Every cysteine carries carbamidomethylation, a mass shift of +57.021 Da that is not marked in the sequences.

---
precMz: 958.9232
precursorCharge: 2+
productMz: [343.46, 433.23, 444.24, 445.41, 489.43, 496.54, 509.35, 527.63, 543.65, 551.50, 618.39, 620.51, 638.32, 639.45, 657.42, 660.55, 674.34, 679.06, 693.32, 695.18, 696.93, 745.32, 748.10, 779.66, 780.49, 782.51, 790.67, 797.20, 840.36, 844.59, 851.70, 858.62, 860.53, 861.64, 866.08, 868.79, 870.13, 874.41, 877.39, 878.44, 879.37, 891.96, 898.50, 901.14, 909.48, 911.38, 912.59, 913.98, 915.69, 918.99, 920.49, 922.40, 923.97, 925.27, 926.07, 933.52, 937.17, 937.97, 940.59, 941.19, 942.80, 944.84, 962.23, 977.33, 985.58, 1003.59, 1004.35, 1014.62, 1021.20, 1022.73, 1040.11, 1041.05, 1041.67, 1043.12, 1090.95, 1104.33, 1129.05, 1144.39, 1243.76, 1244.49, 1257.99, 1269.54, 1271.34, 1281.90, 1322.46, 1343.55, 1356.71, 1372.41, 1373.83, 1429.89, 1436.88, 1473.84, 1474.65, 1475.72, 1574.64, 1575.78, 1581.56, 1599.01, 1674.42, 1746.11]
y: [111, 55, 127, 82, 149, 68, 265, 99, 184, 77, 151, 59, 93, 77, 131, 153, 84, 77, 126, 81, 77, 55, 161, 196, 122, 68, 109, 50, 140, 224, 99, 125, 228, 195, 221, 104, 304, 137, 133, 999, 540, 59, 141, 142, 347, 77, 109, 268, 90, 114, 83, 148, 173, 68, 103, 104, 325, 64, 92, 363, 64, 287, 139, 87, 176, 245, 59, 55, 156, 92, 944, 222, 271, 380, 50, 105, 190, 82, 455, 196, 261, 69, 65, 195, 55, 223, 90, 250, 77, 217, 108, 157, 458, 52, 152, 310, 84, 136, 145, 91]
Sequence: N[Deamidated]GGITTEDSYPYEGIDGK
Conf.: 99%
Mods: deamidation on N1
Error: -0.3 ppm
Cleavages seen: 9 of 17
Protein: KDEL-tailed cysteine endopeptidase CEP2 (CEP2, Q9STL4)
Protein positions: 206-223
Taxon: Arabidopsis thaliana
Neutral mass: 1915.832 Da
Marked peaks:
mz,ion
444.24,b5
489.43,y5
618.39,y6
657.42,b7-NH3
674.34,b7
844.59,y15 2+
860.53,y8-H2O
878.44,y8
879.37,y8 isotope
1041.67,y9
1243.76,y11
1372.41,y12
1473.84,y13
1574.64,y14

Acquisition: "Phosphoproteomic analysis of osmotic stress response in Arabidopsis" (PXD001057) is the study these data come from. The sample was obtained from Arabidopsis thaliana. MS instrument: LTQ Orbitrap. Expect fragment mass errors of up to 0.5 m/z.